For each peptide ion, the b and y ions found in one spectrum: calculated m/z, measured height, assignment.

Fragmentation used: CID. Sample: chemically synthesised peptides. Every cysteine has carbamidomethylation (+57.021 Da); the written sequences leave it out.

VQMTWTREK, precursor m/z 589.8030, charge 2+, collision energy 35
228.1343 = 0.404 = b2
267.1557 = 0.011 = y4(2+)
276.1554 = 0.092 = y2
359.1747 = 0.145 = b3
360.1954 = 0.066 = y5(2+)
410.7192 = 0.085 = y6(2+)
432.2565 = 0.135 = y3
452.2289 = 0.046 = b7(2+)
460.2224 = 0.178 = b4
476.2395 = 0.363 = y7(2+)
533.3042 = 0.312 = y4
540.2687 = 0.366 = y8(2+)
646.3018 = 0.038 = b5
719.3835 = 0.472 = y5
747.3494 = 0.038 = b6
820.4312 = 0.811 = y6
903.4506 = 0.116 = b7
951.4717 = 1.000 = y7
1032.4932 = 0.228 = b8
1079.5303 = 0.020 = y8

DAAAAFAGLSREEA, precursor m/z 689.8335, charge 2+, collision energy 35
187.0713 = 0.001 = b2
219.0975 = 0.015 = y2
258.1085 = 0.018 = b3
329.1456 = 0.021 = b4
348.1401 = 0.034 = y3
381.1931 = 0.001 = y7(2+)
400.1827 = 0.037 = b5
490.2458 = 0.001 = y9(2+)
504.2412 = 0.120 = y4
516.2671 = 0.033 = b11(2+)
547.2511 = 0.050 = b6
561.2829 = 0.008 = y11(2+)
580.7884 = 0.136 = b12(2+)
591.2733 = 0.110 = y5
596.8015 = 0.014 = y12(2+)
618.2882 = 0.120 = b7
645.3097 = 1.000 = b13(2+)
675.3097 = 0.035 = b8
704.3574 = 0.032 = y6
761.3788 = 0.131 = y7
788.3937 = 0.132 = b9
832.4159 = 0.072 = y8
875.4258 = 0.147 = b10
979.4843 = 0.057 = y9
1031.5269 = 0.294 = b11
1050.5215 = 0.025 = y10
1121.5586 = 0.011 = y11
1160.5695 = 0.173 = b12
1192.5957 = 0.002 = y12
1263.6328 = 0.001 = y13
1289.6121 = 0.002 = b13

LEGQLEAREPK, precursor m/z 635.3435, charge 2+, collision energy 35
243.1339 = 0.102 = b2
244.1656 = 0.296 = y2
300.1554 = 0.025 = b3
365.1981 = 0.025 = y6(2+)
373.2082 = 0.011 = y3
421.7402 = 0.027 = y7(2+)
428.2140 = 0.065 = b4
449.2431 = 0.009 = b8(2+)
485.7694 = 0.044 = y8(2+)
513.7643 = 0.037 = b9(2+)
514.2802 = 1.000 = y9(2+)
529.3093 = 0.104 = y4
541.2980 = 0.033 = b5
562.2908 = 0.022 = b10(2+)
578.8015 = 0.232 = y10(2+)
600.3464 = 0.339 = y5
670.3406 = 0.030 = b6
729.3890 = 0.329 = y6
741.3777 = 0.011 = b7
842.4730 = 0.307 = y7
897.4789 = 0.085 = b8
970.5316 = 0.023 = y8
1026.5215 = 0.891 = b9
1027.5531 = 0.551 = y9
1123.5742 = 0.007 = b10
1156.5957 = 0.011 = y10

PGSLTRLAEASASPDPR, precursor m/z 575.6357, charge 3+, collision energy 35
175.1190 = 0.022 = y1
194.1030 = 0.002 = y3(2+)
242.1135 = 0.006 = b3
242.6293 = 0.006 = y4(2+)
272.1717 = 0.502 = y2
286.1454 = 0.004 = y5(2+)
306.6768 = 0.003 = b6(2+)
321.6639 = 0.001 = y6(2+)
355.1976 = 0.004 = b4
363.2189 = 0.002 = b7(2+)
365.1799 = 0.001 = y7(2+)
387.1987 = 0.003 = y3
398.7374 = 0.010 = b8(2+)
456.2453 = 0.004 = b5
463.2587 = 0.030 = b9(2+)
465.2198 = 0.001 = y9(2+)
484.2514 = 0.044 = y4
498.7773 = 0.056 = b10(2+)
500.7383 = 0.003 = y10(2+)
542.2933 = 0.057 = b11(2+)
557.2804 = 0.030 = y11(2+)
571.2834 = 0.002 = y5
612.3464 = 0.044 = b6
621.3279 = 0.086 = b13(2+)
642.3206 = 0.032 = y6
669.8542 = 0.004 = b14(2+)
685.8548 = 0.007 = y13(2+)
725.4304 = 0.011 = b7
727.3677 = 1.000 = b15(2+)
729.3526 = 0.033 = y7
742.3968 = 0.005 = y14(2+)
775.8941 = 0.003 = b16(2+)
785.9128 = 0.015 = y15(2+)
796.4676 = 0.014 = b8
800.3897 = 0.013 = y8
814.4235 = 0.012 = y16(2+)
925.5101 = 0.018 = b9
929.4323 = 0.003 = y9
996.5472 = 0.020 = b10
1000.4694 = 0.001 = y10
1083.5793 = 0.008 = b11
1154.6165 = 0.015 = b12
1241.6484 = 0.003 = b13
1338.7012 = 0.001 = b14

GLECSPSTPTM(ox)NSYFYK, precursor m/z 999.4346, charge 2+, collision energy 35
300.1554 = 0.012 = b3
310.1761 = 0.047 = y2
457.2445 = 0.089 = y3
460.1860 = 0.025 = b4
535.2366 = 0.010 = y8(2+)
547.2181 = 0.140 = b5
583.7630 = 0.002 = y9(2+)
620.3079 = 0.045 = y4
634.2868 = 0.006 = y10(2+)
644.2708 = 0.045 = b6
677.8029 = 0.008 = y11(2+)
707.3399 = 0.050 = y5
726.3292 = 0.141 = y12(2+)
731.3029 = 0.046 = b7
769.8452 = 0.072 = y13(2+)
821.3828 = 0.078 = y6
832.3505 = 0.227 = b8
849.8605 = 0.109 = y14(2+)
914.3818 = 0.070 = y15(2+)
929.4033 = 0.006 = b9
968.4182 = 0.049 = y7
970.9239 = 0.012 = y16(2+)
1030.4509 = 0.019 = b10
1069.4659 = 0.015 = y8
1166.5187 = 1.000 = y9
1177.4863 = 0.009 = b11
1267.5664 = 0.191 = y10
1291.5293 = 0.026 = b12
1354.5984 = 0.052 = y11
1378.5614 = 0.025 = b13
1451.6511 = 0.680 = y12
1538.6832 = 0.124 = y13
1541.6246 = 0.045 = b14
1688.6931 = 0.053 = b15
1698.7139 = 0.012 = y14
1827.7565 = 0.003 = y15
1851.7565 = 0.051 = b16

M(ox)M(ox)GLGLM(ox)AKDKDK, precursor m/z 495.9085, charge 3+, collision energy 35
147.1128 = 0.021 = y1
195.6210 = 0.003 = y3(2+)
253.1345 = 0.002 = y4(2+)
262.1397 = 0.031 = y2
295.0781 = 0.158 = b2
317.1819 = 0.006 = y5(2+)
352.0995 = 0.038 = b3
390.2347 = 0.065 = y3
426.2182 = 0.135 = y7(2+)
465.1836 = 0.065 = b4
482.7602 = 0.096 = y8(2+)
491.2319 = 0.001 = b9(2+)
505.2617 = 0.031 = y4
511.2710 = 0.199 = y9(2+)
522.2051 = 0.009 = b5
548.7454 = 0.126 = b10(2+)
567.8130 = 0.153 = y10(2+)
596.3237 = 1.000 = y11(2+)
612.7929 = 0.064 = b11(2+)
633.3566 = 0.033 = y5
635.2891 = 0.041 = b6
670.3064 = 0.486 = b12(2+)
704.3937 = 0.036 = y6
782.3245 = 0.009 = b7
851.4291 = 0.008 = y7
853.3616 = 0.011 = b8
964.5132 = 0.001 = y8
981.4566 = 0.005 = b9
1021.5347 = 0.002 = y9
1096.4835 = 0.004 = b10

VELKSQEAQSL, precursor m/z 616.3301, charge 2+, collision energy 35
219.1339 = 0.347 = y2
229.1183 = 0.367 = b2
279.1683 = 0.001 = b5(2+)
342.2024 = 0.204 = b3
343.1976 = 0.029 = b6(2+)
347.1925 = 0.128 = y3
407.7189 = 0.009 = b7(2+)
418.2296 = 0.141 = y4
443.2375 = 0.058 = b8(2+)
445.7325 = 0.002 = y8(2+)
470.2973 = 0.164 = b4
502.2746 = 0.136 = y9(2+)
507.2667 = 0.469 = b9(2+)
547.2722 = 0.165 = y5
550.7828 = 1.000 = b10(2+)
557.3293 = 0.115 = b5
566.7958 = 0.059 = y10(2+)
675.3308 = 0.058 = y6
685.3879 = 0.307 = b6
762.3629 = 0.273 = y7
814.4305 = 0.493 = b7
885.4677 = 0.480 = b8
890.4578 = 0.240 = y8
1003.5419 = 0.544 = y9
1013.5262 = 0.930 = b9
1100.5582 = 0.027 = b10
1132.5845 = 0.017 = y10

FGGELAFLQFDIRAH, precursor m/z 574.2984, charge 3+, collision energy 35
205.0972 = 0.071 = b2
248.6532 = 0.012 = y4(2+)
262.1186 = 0.021 = b3
306.1666 = 0.007 = y5(2+)
379.7008 = 0.012 = y6(2+)
383.2150 = 0.047 = y3
391.1612 = 0.095 = b4
443.7301 = 0.021 = y7(2+)
496.2990 = 0.146 = y4
500.2722 = 0.068 = y8(2+)
504.2453 = 0.079 = b5
609.3250 = 0.325 = y10(2+)
611.3260 = 0.068 = y5
665.8669 = 0.596 = y11(2+)
722.3508 = 0.072 = b7
730.3882 = 0.074 = y12(2+)
747.8906 = 0.035 = b13(2+)
758.8990 = 1.000 = y13(2+)
783.4092 = 0.047 = b14(2+)
787.4097 = 0.879 = y14(2+)
835.4349 = 0.022 = b8
886.4530 = 0.041 = y7
963.4935 = 0.034 = b9
999.5370 = 0.008 = y8
1146.6055 = 0.004 = y9
1225.5887 = 0.010 = b11
1338.6729 = 0.011 = b12

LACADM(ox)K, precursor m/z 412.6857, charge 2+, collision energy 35
147.1128 = 0.079 = y1
185.1284 = 0.332 = b2
240.6098 = 0.011 = y4(2+)
294.1482 = 0.291 = y2
320.6251 = 0.579 = y5(2+)
345.1591 = 0.239 = b3
356.1436 = 0.091 = y6(2+)
480.2122 = 0.498 = y4
531.2231 = 0.233 = b5
640.2429 = 1.000 = y5
678.2585 = 0.081 = b6
711.2800 = 0.164 = y6

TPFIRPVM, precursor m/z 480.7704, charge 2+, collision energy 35
150.0583 = 0.048 = y1
199.1077 = 0.162 = b2
249.1267 = 0.009 = y2
308.1843 = 0.002 = b5(2+)
308.1860 = 0.002 = y5(2+)
346.1761 = 0.216 = b3
346.1795 = 0.216 = y3
356.7107 = 0.022 = b6(2+)
381.7202 = 0.349 = y6(2+)
406.2449 = 0.264 = b7(2+)
430.2466 = 1.000 = y7(2+)
459.2602 = 0.105 = b4
502.2806 = 0.360 = y4
615.3613 = 0.381 = b5
615.3647 = 0.381 = y5
712.4141 = 0.006 = b6
762.4331 = 0.587 = y6
811.4825 = 0.093 = b7
859.4858 = 0.040 = y7

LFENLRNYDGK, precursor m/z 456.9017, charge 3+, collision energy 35
147.1128 = 0.006 = y1
160.0842 = 0.001 = y3(2+)
204.1343 = 0.058 = y2
241.6159 = 0.001 = y4(2+)
261.1598 = 0.077 = b2
319.1612 = 0.002 = y3
376.6879 = 0.011 = y6(2+)
387.2189 = 0.010 = b6(2+)
390.2024 = 0.011 = b3
433.2299 = 0.012 = y7(2+)
444.2403 = 0.001 = b7(2+)
482.2245 = 0.005 = y4
490.2514 = 0.065 = y8(2+)
504.2453 = 0.003 = b4
525.7720 = 0.003 = b8(2+)
554.7727 = 1.000 = y9(2+)
583.2855 = 0.130 = b9(2+)
596.2675 = 0.010 = y5
611.7962 = 0.008 = b10(2+)
617.3293 = 0.003 = b5
628.3069 = 0.300 = y10(2+)
752.3686 = 0.001 = y6
773.4304 = 0.003 = b6
865.4526 = 0.001 = y7
887.4734 = 0.002 = b7
979.4955 = 0.001 = y8

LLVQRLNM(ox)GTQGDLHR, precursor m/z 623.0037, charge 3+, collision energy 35
175.1190 = 0.002 = y1
213.1346 = 0.007 = y3(2+)
227.1754 = 0.073 = b2
270.6481 = 0.007 = y4(2+)
299.1588 = 0.010 = y5(2+)
305.7054 = 0.008 = b5(2+)
312.1779 = 0.026 = y2
326.2438 = 0.015 = b3
362.2474 = 0.005 = b6(2+)
363.1881 = 0.023 = y6(2+)
413.7119 = 0.029 = y7(2+)
419.2689 = 0.011 = b7(2+)
425.2619 = 0.061 = y3
442.2227 = 0.021 = y8(2+)
454.3024 = 0.020 = b4
492.7866 = 0.037 = b8(2+)
515.7404 = 0.049 = y9(2+)
521.2973 = 0.025 = b9(2+)
540.2889 = 0.067 = y4
571.8212 = 0.047 = b10(2+)
572.7618 = 0.085 = y10(2+)
597.3104 = 0.206 = y5
610.4035 = 0.056 = b5
629.3038 = 0.012 = y11(2+)
635.8505 = 0.019 = b11(2+)
664.3612 = 0.011 = b12(2+)
707.3544 = 0.107 = y12(2+)
721.8746 = 0.033 = b13(2+)
723.4875 = 0.050 = b6
725.3689 = 0.140 = y6
771.3837 = 0.186 = y13(2+)
778.4167 = 0.020 = b14(2+)
820.9179 = 1.000 = y14(2+)
826.4166 = 0.047 = y7
837.5305 = 0.057 = b7
846.9462 = 0.055 = b15(2+)
877.4600 = 0.083 = y15(2+)
883.4380 = 0.070 = y8
984.5659 = 0.029 = b8
1030.4735 = 0.012 = y9
1041.5874 = 0.012 = b9
1142.6350 = 0.018 = b10
1257.6005 = 0.001 = y11
1270.6936 = 0.004 = b11
1442.7421 = 0.005 = b13
1555.8260 = 0.001 = b14

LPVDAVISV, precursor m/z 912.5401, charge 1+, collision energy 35
310.2125 = 0.020 = b3
318.2024 = 0.005 = y3
417.2708 = 0.001 = y4
425.2395 = 0.079 = b4
488.3079 = 0.003 = y5
496.2766 = 0.109 = b5
595.3450 = 1.000 = b6
603.3348 = 0.008 = y6
702.4033 = 0.002 = y7
708.4291 = 0.665 = b7
795.4611 = 0.130 = b8
799.4560 = 0.015 = y8

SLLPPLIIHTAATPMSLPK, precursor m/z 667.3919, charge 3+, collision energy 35
201.1234 = 0.014 = b2
244.1656 = 0.001 = y2
288.1647 = 0.001 = y5(2+)
314.2074 = 0.047 = b3
336.6911 = 0.002 = y6(2+)
357.2496 = 0.001 = y3
387.2149 = 0.002 = y7(2+)
411.2602 = 0.002 = b4
422.7335 = 0.002 = y8(2+)
444.2816 = 0.001 = y4
458.2520 = 0.001 = y9(2+)
492.8157 = 0.001 = b9(2+)
508.7759 = 0.003 = y10(2+)
543.3395 = 0.001 = b10(2+)
575.3221 = 0.001 = y5
577.3054 = 0.003 = y11(2+)
578.8581 = 0.004 = b11(2+)
614.3766 = 0.002 = b12(2+)
621.3970 = 0.002 = b6
633.8474 = 0.006 = y12(2+)
672.3749 = 0.004 = y6
690.3894 = 0.005 = y13(2+)
713.4268 = 0.001 = b14(2+)
734.4811 = 0.003 = b7
773.4226 = 0.003 = y7
778.9471 = 0.001 = b15(2+)
795.4578 = 0.036 = y15(2+)
844.4597 = 1.000 = y8
847.5651 = 0.002 = b8
915.4968 = 0.002 = y9
927.5315 = 0.001 = b18(2+)
957.0682 = 0.001 = y18(2+)
984.6241 = 0.001 = b9
1016.5445 = 0.001 = y10
1085.6718 = 0.001 = b10
1153.6034 = 0.001 = y11
1156.7089 = 0.001 = b11
1227.7460 = 0.001 = b12
1266.6875 = 0.001 = y12
1328.7937 = 0.001 = b13
1425.8464 = 0.001 = b14
1556.8868 = 0.001 = b15